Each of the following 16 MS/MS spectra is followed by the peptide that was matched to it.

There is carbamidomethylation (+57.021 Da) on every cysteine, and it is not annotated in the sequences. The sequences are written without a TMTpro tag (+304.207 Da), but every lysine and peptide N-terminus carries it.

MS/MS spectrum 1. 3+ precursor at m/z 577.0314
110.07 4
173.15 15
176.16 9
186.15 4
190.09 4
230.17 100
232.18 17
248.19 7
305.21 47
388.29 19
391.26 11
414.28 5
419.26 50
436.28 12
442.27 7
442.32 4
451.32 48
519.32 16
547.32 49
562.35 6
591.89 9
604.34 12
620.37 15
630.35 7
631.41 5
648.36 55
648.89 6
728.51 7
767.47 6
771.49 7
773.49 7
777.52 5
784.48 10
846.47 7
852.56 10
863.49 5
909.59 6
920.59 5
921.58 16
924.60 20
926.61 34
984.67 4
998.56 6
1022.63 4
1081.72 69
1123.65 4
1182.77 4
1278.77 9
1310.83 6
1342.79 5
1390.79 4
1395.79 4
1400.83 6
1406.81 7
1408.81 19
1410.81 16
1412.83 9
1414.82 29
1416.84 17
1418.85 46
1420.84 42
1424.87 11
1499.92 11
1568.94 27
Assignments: y(1)+ (451.32); y(2)++ (442.32); y(3)+ (984.67); y(4)+ (1081.72); y(5)+ (1182.77); y(5)++ (591.89); y(6)+ (1310.83); b(1)+ (419.26); b(2)+ (547.32); b(3)+ (648.36); b(5)+ (846.47); b(6)+ (1278.77); b(3)-H2O+ (630.35); a(1)+ (391.26); a(2)+ (519.32); a(3)+ (620.37); internal PTK (631.41); cleaved tag (305.21)
ID: NQTPTKK (prob. 99%)
Formula: C58[13C]21H136N14[15N]6O21
Cleavages seen: 6 of 6
Precursor neutral mass: 1728.072 Da

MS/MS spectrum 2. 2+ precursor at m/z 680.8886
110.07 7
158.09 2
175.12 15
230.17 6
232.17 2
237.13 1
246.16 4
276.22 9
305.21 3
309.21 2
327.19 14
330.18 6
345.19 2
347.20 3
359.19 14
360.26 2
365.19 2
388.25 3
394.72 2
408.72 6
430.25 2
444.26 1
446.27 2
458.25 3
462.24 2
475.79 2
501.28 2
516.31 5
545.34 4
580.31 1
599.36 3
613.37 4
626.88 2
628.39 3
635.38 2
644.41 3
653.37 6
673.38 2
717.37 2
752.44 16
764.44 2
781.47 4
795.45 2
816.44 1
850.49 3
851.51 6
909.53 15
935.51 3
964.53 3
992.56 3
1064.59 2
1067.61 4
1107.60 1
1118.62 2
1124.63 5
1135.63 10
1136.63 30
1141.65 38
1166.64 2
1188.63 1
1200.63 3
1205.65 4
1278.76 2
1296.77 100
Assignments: y(1)+ (175.12); y(2)+ (246.16); y(3)+ (347.20); y(4)+ (446.27); y(5)+ (545.34); y(6)+ (644.41); y(7)+ (781.47); y(9)+ (909.53); b(3)+ (580.31); b(4)+ (717.37); b(5)+ (816.44); b(5)++ (408.72); b(6)++ (458.25); y(1)-NH3+ (158.09); y(3)-NH3+ (330.18); y(7)-NH3+ (764.44); b(3)-CH4SO+ (516.31); b(4)-CH4SO+ (653.37); b(5)-CH4SO+ (752.44); b(6)-CH4SO+ (851.51); H immonium (110.07); cleaved tag (305.21)
ID: M[Oxidation]GAHVVVTAR (prob. 99%)
Formula: C52[13C]7H102N16[15N]2O16S
Cleavages seen: 8 of 9
Precursor neutral mass: 1359.763 Da

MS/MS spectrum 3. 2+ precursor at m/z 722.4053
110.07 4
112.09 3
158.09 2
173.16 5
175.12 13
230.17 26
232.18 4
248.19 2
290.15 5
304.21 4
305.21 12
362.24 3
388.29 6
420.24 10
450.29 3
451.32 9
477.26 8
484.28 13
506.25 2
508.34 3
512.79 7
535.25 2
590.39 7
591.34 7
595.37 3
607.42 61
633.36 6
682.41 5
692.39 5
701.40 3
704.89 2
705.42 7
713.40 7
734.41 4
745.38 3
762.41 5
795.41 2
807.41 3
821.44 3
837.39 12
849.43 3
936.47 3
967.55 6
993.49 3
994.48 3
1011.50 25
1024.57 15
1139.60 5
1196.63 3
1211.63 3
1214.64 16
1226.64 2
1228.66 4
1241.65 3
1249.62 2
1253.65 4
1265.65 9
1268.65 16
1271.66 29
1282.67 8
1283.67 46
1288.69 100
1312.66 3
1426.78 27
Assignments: y(1)+ (451.32); y(2)+ (508.34); y(3)+ (595.37); y(4)+ (682.41); y(6)+ (967.55); y(6)++ (484.28); b(1)+ (362.24); b(2)+ (477.26); b(3)+ (633.36); b(4)+ (762.41); b(5)+ (849.43); b(6)+ (936.47); b(7)+ (993.49); b(4)-NH3+ (745.38); a(4)+ (734.41); a(5)+ (821.44); precursor-H2O++ (713.40); R-NH3 immonium (112.09); cleaved tag (305.21)
ID: GDRESSGK (prob. 90%)
Formula: C47[13C]14H104N14[15N]4O21
Cleavages seen: 7 of 7
Precursor neutral mass: 1442.796 Da

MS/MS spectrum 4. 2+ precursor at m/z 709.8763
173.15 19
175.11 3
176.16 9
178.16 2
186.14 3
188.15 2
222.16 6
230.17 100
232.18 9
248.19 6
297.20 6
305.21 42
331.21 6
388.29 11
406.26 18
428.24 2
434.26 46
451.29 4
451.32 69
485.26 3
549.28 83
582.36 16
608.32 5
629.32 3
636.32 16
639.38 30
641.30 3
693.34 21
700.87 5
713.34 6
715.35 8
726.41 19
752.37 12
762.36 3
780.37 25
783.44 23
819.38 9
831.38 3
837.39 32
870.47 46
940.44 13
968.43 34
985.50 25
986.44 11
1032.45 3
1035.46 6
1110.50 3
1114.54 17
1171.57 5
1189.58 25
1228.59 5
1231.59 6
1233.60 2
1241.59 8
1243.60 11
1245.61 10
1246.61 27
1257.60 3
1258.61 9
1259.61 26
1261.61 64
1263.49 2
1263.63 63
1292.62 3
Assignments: y(1)+ (451.32); y(2)+ (582.36); y(3)+ (639.38); y(4)+ (726.41); y(5)+ (783.44); y(6)+ (870.47); y(7)+ (985.50); b(1)+ (434.26); b(2)+ (549.28); b(3)+ (636.32); b(4)+ (693.34); b(5)+ (780.37); b(6)+ (837.39); b(7)+ (968.43); b(5)-H2O+ (762.36); b(6)-H2O+ (819.38); a(1)+ (406.26); a(3)+ (608.32); a(5)+ (752.37); a(7)+ (940.44); precursor-H2O++ (700.87); cleaved tag (305.21)
ID: EDSGSGMK (prob. 99%)
Formula: C46[13C]14H101N11[15N]4O21S
Cleavages seen: 7 of 7
Precursor neutral mass: 1417.738 Da

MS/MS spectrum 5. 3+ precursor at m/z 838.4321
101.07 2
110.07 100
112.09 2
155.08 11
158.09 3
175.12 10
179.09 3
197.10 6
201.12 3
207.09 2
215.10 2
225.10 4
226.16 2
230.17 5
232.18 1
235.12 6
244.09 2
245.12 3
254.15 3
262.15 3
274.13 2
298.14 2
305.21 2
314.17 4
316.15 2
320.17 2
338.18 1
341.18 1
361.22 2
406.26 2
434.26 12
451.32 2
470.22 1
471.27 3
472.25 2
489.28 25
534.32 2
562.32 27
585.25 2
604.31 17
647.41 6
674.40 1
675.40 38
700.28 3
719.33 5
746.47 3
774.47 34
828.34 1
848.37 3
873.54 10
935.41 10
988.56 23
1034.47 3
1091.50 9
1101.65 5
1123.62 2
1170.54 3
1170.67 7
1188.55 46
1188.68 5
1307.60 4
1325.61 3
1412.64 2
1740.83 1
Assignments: y(1)+ (175.12); y(2)+ (262.15); y(3)+ (361.22); y(4)+ (489.28); y(5)+ (604.31); y(6)+ (719.33); y(7)+ (848.37); y(8)+ (935.41); y(9)+ (1034.47); y(10)+ (1091.50); y(11)+ (1188.55); y(12)+ (1325.61); y(13)+ (1412.64); b(1)+ (434.26); b(2)+ (562.32); b(3)+ (675.40); b(4)+ (774.47); b(5)+ (873.54); b(6)+ (988.56); b(7)+ (1101.65); b(8)+ (1188.68); y(1)-NH3+ (158.09); y(2)-NH3+ (245.12); y(4)-H2O+ (471.27); y(4)-NH3+ (472.25); y(11)-H2O+ (1170.54); y(12)-H2O+ (1307.60); b(8)-H2O+ (1170.67); a(1)+ (406.26); a(2)+ (534.32); a(3)+ (647.41); a(4)+ (746.47); internal PG (155.08); internal SH-CO (197.10); internal LS (201.12); internal SH-H2O (207.09); internal VD (215.10); internal SH (225.10); internal HP (235.12); internal DQ (244.09); internal PGV (254.15); internal DLS-H2O (298.14); internal VVD (314.17); internal DLS (316.15); internal LSH-H2O (320.17); internal LSH (338.18); internal PGVS (341.18); internal PGVSE (470.22); internal PGVSED (585.25); Q immonium (101.07); H immonium (110.07); R-NH3 immonium (112.09); cleaved tag (305.21)
ID: EQIVVDLSHPGVSEDDQVSR (prob. 99%)
Formula: C100[13C]7H174N28[15N]2O39
Cleavages seen: 19 of 19
Precursor neutral mass: 2512.274 Da

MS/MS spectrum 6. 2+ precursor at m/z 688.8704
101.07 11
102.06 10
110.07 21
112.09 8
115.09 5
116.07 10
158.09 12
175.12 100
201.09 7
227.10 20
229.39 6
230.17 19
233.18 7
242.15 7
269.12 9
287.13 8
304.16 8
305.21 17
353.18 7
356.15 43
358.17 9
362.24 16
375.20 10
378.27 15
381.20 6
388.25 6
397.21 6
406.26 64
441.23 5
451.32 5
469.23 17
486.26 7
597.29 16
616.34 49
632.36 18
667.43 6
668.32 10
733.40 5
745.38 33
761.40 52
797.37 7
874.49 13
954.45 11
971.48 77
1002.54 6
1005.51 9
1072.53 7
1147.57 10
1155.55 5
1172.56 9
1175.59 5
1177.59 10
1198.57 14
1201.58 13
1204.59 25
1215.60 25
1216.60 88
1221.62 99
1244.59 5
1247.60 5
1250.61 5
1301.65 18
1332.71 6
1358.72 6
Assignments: y(1)+ (175.12); y(2)+ (304.16); y(3)+ (375.20); y(5)+ (616.34); y(6)+ (745.38); y(8)+ (971.48); b(1)+ (406.26); b(3)+ (632.36); b(4)+ (761.40); b(5)+ (874.49); b(6)+ (1002.54); y(1)-NH3+ (158.09); y(2)-NH3+ (287.13); y(3)-NH3+ (358.17); y(8)-NH3+ (954.45); a(1)+ (378.27); a(4)+ (733.40); internal AE (201.09); internal PE (227.10); internal LQ (242.15); internal PEE (356.15); internal PEEL (469.23); internal PEELQ (597.29); internal PEELQA (668.32); Q immonium (101.07); E immonium (102.06); R-NH3 immonium (112.09); cleaved tag (305.21)
ID: TPEELQAER (prob. 99%)
Formula: C52[13C]7H98N14[15N]2O21
Cleavages seen: 7 of 8
Precursor neutral mass: 1375.726 Da

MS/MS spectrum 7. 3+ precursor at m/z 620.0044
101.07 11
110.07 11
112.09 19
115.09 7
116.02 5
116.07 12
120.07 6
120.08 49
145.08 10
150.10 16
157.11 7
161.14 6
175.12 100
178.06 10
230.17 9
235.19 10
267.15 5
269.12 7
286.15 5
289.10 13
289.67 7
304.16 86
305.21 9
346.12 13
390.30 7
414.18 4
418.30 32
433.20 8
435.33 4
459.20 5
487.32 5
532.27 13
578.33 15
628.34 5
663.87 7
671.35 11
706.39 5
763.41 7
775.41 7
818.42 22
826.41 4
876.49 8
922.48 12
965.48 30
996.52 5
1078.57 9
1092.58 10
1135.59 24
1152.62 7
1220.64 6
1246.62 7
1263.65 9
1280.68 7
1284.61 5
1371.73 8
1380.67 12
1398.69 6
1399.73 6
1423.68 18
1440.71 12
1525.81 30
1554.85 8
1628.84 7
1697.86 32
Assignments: y(1)+ (175.12); y(2)+ (304.16); y(3)+ (433.20); y(4)+ (532.27); y(9)+ (1152.62); y(10)+ (1280.68); y(11)+ (1440.71); b(1)+ (418.30); b(2)+ (578.33); b(3)+ (706.39); b(4)+ (763.41); b(5)+ (876.49); b(8)++ (663.87); b(10)+ (1554.85); y(1)-H2O+ (157.11); y(2)-H2O+ (286.15); y(5)-NH3+ (671.35); y(6)-NH3+ (818.42); y(7)-NH3+ (965.48); y(8)-NH3+ (1078.57); y(9)-NH3+ (1135.59); y(10)-NH3+ (1263.65); y(11)-NH3+ (1423.68); a(1)+ (390.30); internal CQ (289.10); internal CQG (346.12); internal CQGL (459.20); Q immonium (101.07); R-NH3 immonium (112.09); F immonium (120.08); cleaved tag (305.21)
ID: LCQGLFFRVEER (prob. 99%)
Formula: C77[13C]7H133N21[15N]2O22S
Cleavages seen: 9 of 11
Precursor neutral mass: 1856.991 Da

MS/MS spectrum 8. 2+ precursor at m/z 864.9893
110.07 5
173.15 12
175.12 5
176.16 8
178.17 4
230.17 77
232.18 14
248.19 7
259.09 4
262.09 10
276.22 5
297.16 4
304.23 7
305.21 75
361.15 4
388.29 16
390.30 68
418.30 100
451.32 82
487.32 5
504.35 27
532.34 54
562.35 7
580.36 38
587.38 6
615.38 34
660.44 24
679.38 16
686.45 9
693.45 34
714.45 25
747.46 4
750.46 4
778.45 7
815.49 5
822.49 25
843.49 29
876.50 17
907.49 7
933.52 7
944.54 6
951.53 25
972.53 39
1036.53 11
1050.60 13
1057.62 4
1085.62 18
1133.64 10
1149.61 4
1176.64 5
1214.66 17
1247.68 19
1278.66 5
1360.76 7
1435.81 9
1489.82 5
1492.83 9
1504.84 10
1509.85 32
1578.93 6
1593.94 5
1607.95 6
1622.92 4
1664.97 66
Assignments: y(1)+ (451.32); y(2)+ (580.36); y(3)+ (693.45); y(4)+ (822.49); y(5)+ (951.53); y(6)+ (1050.60); b(1)+ (418.30); b(2)+ (532.34); b(3)+ (679.38); b(4)+ (778.45); b(5)+ (907.49); b(6)+ (1036.53); b(7)+ (1149.61); b(8)+ (1278.66); y(2)-H2O+ (562.35); y(5)-H2O+ (933.52); y(7)-CH4SO+ (1133.64); y(8)-CH4SO+ (1247.68); b(3)-CH4SO+ (615.38); b(4)-CH4SO+ (714.45); b(5)-CH4SO+ (843.49); b(6)-CH4SO+ (972.53); b(7)-CH4SO+ (1085.62); b(8)-CH4SO+ (1214.66); a(1)+ (390.30); a(2)+ (504.35); a(4)+ (750.46); internal EE (259.09); internal NM[Oxidation] (262.09); internal NM[Oxidation]V (361.15); cleaved tag (305.21)
ID: INM[Oxidation]VEELEK (prob. 99%)
Formula: C63[13C]14H131N13[15N]4O24S
Cleavages seen: 8 of 8
Precursor neutral mass: 1727.964 Da

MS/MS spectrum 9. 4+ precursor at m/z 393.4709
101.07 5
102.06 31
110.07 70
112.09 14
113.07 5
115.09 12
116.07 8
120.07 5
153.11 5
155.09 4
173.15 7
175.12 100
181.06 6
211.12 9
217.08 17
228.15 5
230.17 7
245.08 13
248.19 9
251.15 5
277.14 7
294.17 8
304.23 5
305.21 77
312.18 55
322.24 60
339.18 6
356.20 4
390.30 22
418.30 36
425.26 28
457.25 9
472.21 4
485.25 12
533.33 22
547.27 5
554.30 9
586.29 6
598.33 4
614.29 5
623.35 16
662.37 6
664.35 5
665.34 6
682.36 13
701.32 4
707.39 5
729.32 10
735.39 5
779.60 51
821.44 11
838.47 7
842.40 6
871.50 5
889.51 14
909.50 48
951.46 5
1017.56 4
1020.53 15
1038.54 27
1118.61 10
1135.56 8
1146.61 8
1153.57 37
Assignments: y(1)+ (175.12); y(2)+ (312.18); y(3)+ (425.26); y(4)+ (554.30); y(5)+ (682.36); y(6)+ (838.47); y(7)+ (909.50); y(8)+ (1038.54); y(9)+ (1153.57); b(1)+ (418.30); b(2)+ (533.33); b(3)+ (662.37); b(5)+ (889.51); b(6)+ (1017.56); b(7)+ (1146.61); y(2)-H2O+ (294.17); y(5)-H2O+ (664.35); y(5)-NH3+ (665.34); y(6)-NH3+ (821.44); y(8)-H2O+ (1020.53); y(9)-H2O+ (1135.56); b(5)-H2O+ (871.50); a(1)+ (390.30); a(7)+ (1118.61); internal DE-CO (217.08); internal AR (228.15); internal DE (245.08); internal LH (251.15); internal ARQ (356.20); internal DEAR (472.21); internal EARQ (485.25); Q immonium (101.07); E immonium (102.06); H immonium (110.07); R-NH3 immonium (112.09); cleaved tag (305.21)
ID: IDEARQELHR (prob. 99%)
Formula: C60[13C]7H112N20[15N]2O21
Cleavages seen: 9 of 9
Precursor neutral mass: 1569.854 Da

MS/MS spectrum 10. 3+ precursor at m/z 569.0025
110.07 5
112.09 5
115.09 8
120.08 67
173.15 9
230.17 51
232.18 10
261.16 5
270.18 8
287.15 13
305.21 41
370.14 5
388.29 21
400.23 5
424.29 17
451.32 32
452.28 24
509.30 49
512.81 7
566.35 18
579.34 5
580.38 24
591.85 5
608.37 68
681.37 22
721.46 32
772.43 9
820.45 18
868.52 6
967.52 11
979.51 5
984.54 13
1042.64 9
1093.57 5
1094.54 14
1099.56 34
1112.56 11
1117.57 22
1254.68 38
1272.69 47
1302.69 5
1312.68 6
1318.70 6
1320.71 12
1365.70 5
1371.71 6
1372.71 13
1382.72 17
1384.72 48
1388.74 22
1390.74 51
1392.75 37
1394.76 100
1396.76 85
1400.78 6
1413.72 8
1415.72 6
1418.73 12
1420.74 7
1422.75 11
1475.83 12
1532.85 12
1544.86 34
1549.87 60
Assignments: y(1)+ (451.32); y(2)+ (566.35); y(3)+ (681.37); y(5)+ (984.54); b(1)+ (452.28); b(2)+ (509.30); b(3)+ (608.37); b(4)+ (721.46); b(5)+ (868.52); b(6)++ (512.81); b(8)+ (1254.68); y(4)-NH3+ (820.45); y(5)-NH3+ (967.52); a(1)+ (424.29); a(3)+ (580.38); internal GVL (270.18); R-NH3 immonium (112.09); F immonium (120.08); cleaved tag (305.21)
ID: FGVLFRDDK (prob. 99%)
Formula: C67[13C]14H127N15[15N]4O20
Cleavages seen: 8 of 8
Precursor neutral mass: 1703.986 Da

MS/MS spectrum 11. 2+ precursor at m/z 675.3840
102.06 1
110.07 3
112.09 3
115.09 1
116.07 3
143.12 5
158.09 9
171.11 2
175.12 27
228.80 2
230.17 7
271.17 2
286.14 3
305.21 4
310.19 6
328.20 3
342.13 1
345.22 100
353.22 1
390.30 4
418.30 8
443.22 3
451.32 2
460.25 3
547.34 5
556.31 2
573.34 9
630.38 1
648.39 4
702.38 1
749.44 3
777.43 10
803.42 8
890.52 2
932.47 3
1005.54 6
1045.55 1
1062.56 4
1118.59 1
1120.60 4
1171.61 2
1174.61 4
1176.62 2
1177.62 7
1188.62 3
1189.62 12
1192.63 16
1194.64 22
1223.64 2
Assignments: y(1)+ (175.12); y(3)+ (345.22); y(4)+ (460.25); y(5)+ (573.34); y(6)+ (702.38); y(7)+ (803.42); y(8)+ (932.47); b(1)+ (418.30); b(2)+ (547.34); b(3)+ (648.39); b(4)+ (777.43); b(5)+ (890.52); b(6)+ (1005.54); b(7)+ (1062.56); y(1)-NH3+ (158.09); y(3)-NH3+ (328.20); y(4)-NH3+ (443.22); y(5)-NH3+ (556.31); b(3)-H2O+ (630.38); a(1)+ (390.30); a(4)+ (749.44); internal GL-CO (143.12); internal GL (171.11); internal LDG (286.14); E immonium (102.06); R-NH3 immonium (112.09); cleaved tag (305.21)
ID: LETELDGLR (prob. 99%)
Formula: C52[13C]7H101N13[15N]2O20
Cleavages seen: 8 of 8
Precursor neutral mass: 1348.753 Da

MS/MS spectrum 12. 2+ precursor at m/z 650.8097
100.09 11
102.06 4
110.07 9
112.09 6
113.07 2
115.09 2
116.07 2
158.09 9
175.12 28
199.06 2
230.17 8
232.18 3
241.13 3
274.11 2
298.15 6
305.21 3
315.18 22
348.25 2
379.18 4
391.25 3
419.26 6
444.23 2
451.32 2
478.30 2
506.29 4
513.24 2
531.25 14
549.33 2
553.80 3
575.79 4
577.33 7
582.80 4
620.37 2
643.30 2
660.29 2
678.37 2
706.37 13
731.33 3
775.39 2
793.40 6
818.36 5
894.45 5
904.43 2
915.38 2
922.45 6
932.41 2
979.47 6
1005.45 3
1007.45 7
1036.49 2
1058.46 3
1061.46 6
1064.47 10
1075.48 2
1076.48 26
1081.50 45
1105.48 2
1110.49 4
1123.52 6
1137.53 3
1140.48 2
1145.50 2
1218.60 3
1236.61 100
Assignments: y(1)+ (175.12); y(3)+ (379.18); b(1)+ (419.26); b(2)+ (506.29); b(3)+ (577.33); b(4)+ (706.37); b(5)+ (793.40); b(6)+ (922.45); b(7)+ (979.47); y(1)-NH3+ (158.09); y(3)-CH4SO+ (315.18); y(5)-CH4SO+ (531.25); y(6)-CH4SO+ (660.29); y(7)-CH4SO+ (731.33); y(8)-CH4SO+ (818.36); b(5)-H2O+ (775.39); b(6)-H2O+ (904.43); a(2)+ (478.30); a(3)+ (549.33); a(4)+ (678.37); a(6)+ (894.45); E immonium (102.06); R-NH3 immonium (112.09); cleaved tag (305.21)
ID: NSAESEGM[Oxidation]R (prob. 99%)
Formula: C44[13C]7H86N14[15N]2O21S
Cleavages seen: 8 of 8
Precursor neutral mass: 1299.605 Da

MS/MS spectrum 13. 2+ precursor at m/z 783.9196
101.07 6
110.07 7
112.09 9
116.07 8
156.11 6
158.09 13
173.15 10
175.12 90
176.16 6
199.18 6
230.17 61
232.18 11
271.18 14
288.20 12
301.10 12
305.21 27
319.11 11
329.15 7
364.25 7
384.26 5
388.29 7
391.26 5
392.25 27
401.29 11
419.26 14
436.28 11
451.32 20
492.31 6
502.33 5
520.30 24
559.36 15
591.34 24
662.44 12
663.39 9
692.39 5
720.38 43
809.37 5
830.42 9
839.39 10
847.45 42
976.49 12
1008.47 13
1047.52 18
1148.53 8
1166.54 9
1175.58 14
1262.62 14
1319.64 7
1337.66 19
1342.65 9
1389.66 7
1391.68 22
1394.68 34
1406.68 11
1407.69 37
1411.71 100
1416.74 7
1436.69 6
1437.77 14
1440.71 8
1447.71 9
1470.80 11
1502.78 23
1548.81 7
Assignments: y(1)+ (175.12); y(2)+ (288.20); y(3)+ (401.29); y(4)+ (502.33); y(5)+ (559.36); y(7)+ (847.45); y(8)+ (976.49); y(9)+ (1047.52); y(10)+ (1175.58); b(1)+ (392.25); b(2)+ (520.30); b(3)+ (591.34); b(4)+ (720.38); b(6)+ (1008.47); b(8)+ (1166.54); y(1)-NH3+ (158.09); y(2)-NH3+ (271.18); y(3)-NH3+ (384.26); b(8)-H2O+ (1148.53); a(1)+ (364.25); a(2)+ (492.31); a(4)+ (692.39); internal CGT-H2O (301.10); internal CGT (319.11); internal QAE (329.15); Q immonium (101.07); R-NH3 immonium (112.09); cleaved tag (305.21)
ID: SQAEQCGTLIR (prob. 90%)
Formula: C58[13C]7H112N18[15N]2O22S
Cleavages seen: 9 of 10
Precursor neutral mass: 1565.825 Da

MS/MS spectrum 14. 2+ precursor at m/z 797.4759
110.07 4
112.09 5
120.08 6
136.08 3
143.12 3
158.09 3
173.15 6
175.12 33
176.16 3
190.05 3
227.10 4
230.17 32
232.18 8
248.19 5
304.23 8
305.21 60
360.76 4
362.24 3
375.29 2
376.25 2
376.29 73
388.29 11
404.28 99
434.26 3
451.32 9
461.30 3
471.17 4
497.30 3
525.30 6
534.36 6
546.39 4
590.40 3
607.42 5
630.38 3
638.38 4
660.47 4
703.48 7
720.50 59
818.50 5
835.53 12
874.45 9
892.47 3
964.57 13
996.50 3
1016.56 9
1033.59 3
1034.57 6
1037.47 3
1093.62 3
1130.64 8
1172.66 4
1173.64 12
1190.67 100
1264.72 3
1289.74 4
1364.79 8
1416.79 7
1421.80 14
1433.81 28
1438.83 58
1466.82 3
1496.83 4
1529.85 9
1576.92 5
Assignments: y(1)+ (175.12); y(2)+ (607.42); y(3)+ (720.50); y(4)+ (835.53); y(5)+ (964.57); y(6)+ (1093.62); y(7)+ (1190.67); b(1)+ (404.28); b(3)+ (630.38); b(5)+ (874.45); y(1)-NH3+ (158.09); y(2)-NH3+ (590.40); y(3)-NH3+ (703.48); y(4)-NH3+ (818.50); y(7)-H2O+ (1172.66); y(7)-NH3+ (1173.64); a(1)+ (376.29); internal PE (227.10); internal PEED (471.17); internal LK (546.39); internal PEEDLK (1016.56); R-NH3 immonium (112.09); cleaved tag (305.21)
ID: VPEEDLKR (prob. 99%)
Formula: C58[13C]14H122N14[15N]4O21
Cleavages seen: 7 of 7
Precursor neutral mass: 1592.937 Da

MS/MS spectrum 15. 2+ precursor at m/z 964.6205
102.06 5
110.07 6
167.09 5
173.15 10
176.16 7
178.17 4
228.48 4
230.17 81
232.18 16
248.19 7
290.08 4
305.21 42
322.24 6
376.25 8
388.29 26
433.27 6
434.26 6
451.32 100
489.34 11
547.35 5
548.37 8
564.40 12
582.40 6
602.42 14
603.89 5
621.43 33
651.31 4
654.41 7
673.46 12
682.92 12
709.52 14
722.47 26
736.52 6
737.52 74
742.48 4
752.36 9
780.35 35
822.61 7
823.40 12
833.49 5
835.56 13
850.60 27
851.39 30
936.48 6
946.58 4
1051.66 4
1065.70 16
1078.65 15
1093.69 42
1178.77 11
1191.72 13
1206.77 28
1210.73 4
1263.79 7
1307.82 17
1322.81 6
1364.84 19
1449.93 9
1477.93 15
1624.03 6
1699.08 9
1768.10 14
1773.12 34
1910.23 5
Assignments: y(1)+ (451.32); y(2)+ (564.40); y(3)+ (621.43); y(4)+ (722.47); y(5)+ (835.56); y(7)+ (1078.65); y(8)+ (1191.72); b(1)+ (737.52); b(2)+ (850.60); b(4)+ (1093.69); b(4)++ (547.35); b(5)+ (1206.77); b(5)++ (603.89); b(6)+ (1307.82); b(6)++ (654.41); b(7)+ (1364.84); b(7)++ (682.92); b(8)+ (1477.93); a(1)+ (709.52); a(2)+ (822.61); a(4)+ (1065.70); a(5)+ (1178.77); a(8)+ (1449.93); E immonium (102.06); cleaved tag (305.21)
ID: KINELTGIK (prob. 99%)
Formula: C69[13C]21H157N15[15N]6O23
Cleavages seen: 7 of 8
Precursor neutral mass: 1927.226 Da

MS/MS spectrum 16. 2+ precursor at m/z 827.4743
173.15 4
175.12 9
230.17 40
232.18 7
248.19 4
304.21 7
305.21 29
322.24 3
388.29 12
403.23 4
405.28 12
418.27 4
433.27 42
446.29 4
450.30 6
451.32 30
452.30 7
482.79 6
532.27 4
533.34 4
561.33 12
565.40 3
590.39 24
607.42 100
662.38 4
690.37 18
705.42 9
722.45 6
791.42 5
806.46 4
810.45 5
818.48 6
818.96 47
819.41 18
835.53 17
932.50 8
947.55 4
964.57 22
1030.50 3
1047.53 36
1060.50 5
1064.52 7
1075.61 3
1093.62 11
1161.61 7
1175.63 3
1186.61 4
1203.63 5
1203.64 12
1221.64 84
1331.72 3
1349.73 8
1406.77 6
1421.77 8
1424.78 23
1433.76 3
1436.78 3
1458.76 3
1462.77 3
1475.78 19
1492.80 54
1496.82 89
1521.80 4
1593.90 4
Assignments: y(1)+ (451.32); y(2)+ (607.42); y(3)+ (722.45); y(4)+ (835.53); y(4)++ (418.27); y(5)+ (964.57); y(5)++ (482.79); y(6)+ (1093.62); b(1)+ (433.27); b(2)+ (561.33); b(3)+ (690.37); b(4)+ (819.41); b(5)+ (932.50); b(6)+ (1047.53); b(7)+ (1203.63); y(2)-NH3+ (590.39); y(3)-NH3+ (705.42); y(5)-NH3+ (947.55); y(6)-H2O+ (1075.61); b(6)-NH3+ (1030.50); b(7)-NH3+ (1186.61); a(1)+ (405.28); a(2)+ (533.34); a(3)+ (662.38); a(4)+ (791.42); a(7)+ (1175.63); precursor-H2O++ (818.48); precursor-NH3++ (818.96); cleaved tag (305.21)
ID: QQEELDRK (prob. 99%)
Formula: C58[13C]14H122N16[15N]4O23
Cleavages seen: 7 of 7
Precursor neutral mass: 1652.934 Da

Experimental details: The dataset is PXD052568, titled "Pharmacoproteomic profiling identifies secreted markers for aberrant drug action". The sample derives from Homo sapiens. The study profiled the effects of 46 drugs and 8 tool compounds with different levels of liver-injury concern on the secretome of HepaRG hepatocyte-like cells, using TMT-based proteomics. Intracellular thermal proteome profiling was used to link dysregulated mechanisms to extracellular markers. Proteolysis: trypsin.